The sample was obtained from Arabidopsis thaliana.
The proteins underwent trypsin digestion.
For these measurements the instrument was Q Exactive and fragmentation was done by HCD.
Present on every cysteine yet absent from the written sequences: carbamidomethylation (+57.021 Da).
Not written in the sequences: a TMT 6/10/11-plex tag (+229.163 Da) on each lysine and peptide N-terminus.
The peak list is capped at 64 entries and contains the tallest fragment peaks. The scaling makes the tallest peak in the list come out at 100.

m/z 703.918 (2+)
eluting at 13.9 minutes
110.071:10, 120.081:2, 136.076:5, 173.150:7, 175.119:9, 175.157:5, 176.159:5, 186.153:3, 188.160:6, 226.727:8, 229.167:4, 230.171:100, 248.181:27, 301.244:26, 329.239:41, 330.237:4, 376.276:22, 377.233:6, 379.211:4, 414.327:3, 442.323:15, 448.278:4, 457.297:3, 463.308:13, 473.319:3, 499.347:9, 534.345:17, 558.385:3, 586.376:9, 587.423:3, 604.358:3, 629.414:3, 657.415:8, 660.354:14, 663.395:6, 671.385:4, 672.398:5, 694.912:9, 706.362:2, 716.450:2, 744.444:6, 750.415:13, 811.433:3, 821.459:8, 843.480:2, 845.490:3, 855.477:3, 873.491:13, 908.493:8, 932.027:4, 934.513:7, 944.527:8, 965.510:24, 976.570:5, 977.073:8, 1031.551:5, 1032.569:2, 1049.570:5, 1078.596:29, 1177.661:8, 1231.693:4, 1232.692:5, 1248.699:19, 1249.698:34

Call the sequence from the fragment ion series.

Neutral mass 1405.821 Da (precursor m/z 703.918, 2+).

y ions: C-terminus first, starting mass water plus a proton (19.018):
y1 376.276: +357.258 = K(+229.16)
y2 463.308: +87.032 = S
y3 534.345: +71.037 = A
y4 663.395: +129.050 = E
y5 750.415: +87.020 = S
y6 821.459: +71.044 = A
y7 908.493: +87.034 = S
y8 965.510: +57.017 = G
y9 1078.596: +113.086 = L/I
Between the last y ion and the whole peptide (MH+): 328.23 = V with the terminal +229.16

The b ladder begins at 1.007 (a proton) and is read from the N-terminus:
b1 329.239: +328.232 = V with the terminal +229.16
b2 442.323: +113.084 = L/I
b3 499.347: +57.024 = G
b4 586.376: +87.029 = S
b5 657.415: +71.039 = A
b6 744.444: +87.029 = S
b7 873.491: +129.047 = E
b8 944.527: +71.036 = A
b9 1031.551: +87.024 = S
(MH+ - H2O) less the final b ion: 357.27 = K(+229.16)

The spectrum matches VLGSASEASK, whose calculated mass is 1405.818 Da. Note that the steps do not separate L from I.

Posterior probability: 90%
Peak identities:
whole tag: 230.171
a1: 301.244
b1: 329.239
b1+i: 330.237
y1: 376.276
a2: 414.327
b2: 442.323
y2: 463.308
b3: 499.347
y3: 534.345
a4: 558.385
b4: 586.376
a5: 629.414
b5: 657.415
y4: 663.395
precursor-H2O^2: 694.912
a6: 716.450
b6: 744.444
y5: 750.415
y6: 821.459
a7: 845.490
b7-H2O: 855.477
b7: 873.491
y7: 908.493
b8: 944.527
y8: 965.510
b9: 1031.551
b9+i: 1032.569
y9: 1078.596